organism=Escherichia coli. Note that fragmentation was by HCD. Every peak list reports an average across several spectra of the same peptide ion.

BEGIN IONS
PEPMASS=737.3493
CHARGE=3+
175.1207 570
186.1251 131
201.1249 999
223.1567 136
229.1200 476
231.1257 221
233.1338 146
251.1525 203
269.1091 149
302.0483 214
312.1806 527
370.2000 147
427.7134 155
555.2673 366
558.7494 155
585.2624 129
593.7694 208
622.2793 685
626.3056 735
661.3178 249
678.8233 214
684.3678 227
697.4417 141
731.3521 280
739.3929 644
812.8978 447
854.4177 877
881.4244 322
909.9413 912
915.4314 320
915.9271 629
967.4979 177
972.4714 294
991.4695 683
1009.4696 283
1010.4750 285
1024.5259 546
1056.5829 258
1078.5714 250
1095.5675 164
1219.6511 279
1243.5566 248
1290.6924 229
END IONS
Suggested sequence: DLYGHGRDNSAGLDLANEHR, 99%
Mods: none; Calculated mass: 2209.0261 Da; Explained intensity: 72%; Bond coverage: 13 of 19; Protein match: Bifunctional protein PutA (putA, P09546); Protein positions: 610-629; Species: Escherichia coli; Residues whose order the peaks leave open: D1-L2, G6-S10, N17-E18
Annotation:
ion	m/z
y1	175.1207
y2	312.1806
y4	555.2673
y5	626.3056
y6	739.3929
y6(2+)	370.2000
y7	854.4177
y7(2+)	427.7134
y8	967.4979
y9	1024.5259
y10	1095.5675
y15(2+)	812.8978
y16(2+)	881.4244
y17(2+)	909.9413
y18(2+)	991.4695
y18(3+)	661.3178
b2	229.1200
b11(2+)	593.7694
b12	1243.5566
b12(2+)	622.2793
b13(2+)	678.8233
b11-NH3(2+)	585.2624
b19-H2O(2+)	1009.4696
a2	201.1249
precursor-H2O(3+)	731.3521